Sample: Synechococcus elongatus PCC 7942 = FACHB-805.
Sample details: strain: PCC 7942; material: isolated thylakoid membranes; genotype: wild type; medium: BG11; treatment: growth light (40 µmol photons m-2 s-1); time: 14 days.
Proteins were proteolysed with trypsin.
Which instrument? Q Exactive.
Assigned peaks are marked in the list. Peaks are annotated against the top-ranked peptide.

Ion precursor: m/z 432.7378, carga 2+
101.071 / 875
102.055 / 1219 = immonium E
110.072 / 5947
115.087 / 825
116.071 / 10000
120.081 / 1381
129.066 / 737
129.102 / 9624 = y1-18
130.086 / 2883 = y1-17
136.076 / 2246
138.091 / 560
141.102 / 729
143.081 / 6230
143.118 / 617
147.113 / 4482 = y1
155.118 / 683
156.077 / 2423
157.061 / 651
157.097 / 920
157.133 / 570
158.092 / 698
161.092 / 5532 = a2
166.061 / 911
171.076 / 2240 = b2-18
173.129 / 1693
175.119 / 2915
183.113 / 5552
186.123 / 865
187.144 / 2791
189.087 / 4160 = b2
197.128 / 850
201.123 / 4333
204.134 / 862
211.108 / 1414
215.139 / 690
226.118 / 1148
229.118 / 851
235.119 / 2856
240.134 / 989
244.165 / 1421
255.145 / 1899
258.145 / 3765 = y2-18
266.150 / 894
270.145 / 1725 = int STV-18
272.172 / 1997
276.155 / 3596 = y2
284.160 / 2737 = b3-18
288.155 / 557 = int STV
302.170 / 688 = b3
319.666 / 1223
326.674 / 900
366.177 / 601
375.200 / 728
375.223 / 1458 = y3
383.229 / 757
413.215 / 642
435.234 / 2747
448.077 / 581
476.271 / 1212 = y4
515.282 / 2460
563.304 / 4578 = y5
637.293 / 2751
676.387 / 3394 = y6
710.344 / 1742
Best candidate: STLSTVEK (0.99)
Mods: none | Formula: C36H65N9O15 | Error: +1.2 ppm | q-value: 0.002 | Source protein: Phycobiliprotein ApcE (apcE, P28035) | Organism: Synechococcus sp. | Observed mass: 863.461 Da | Order not fixed by the main ion series: S1-T2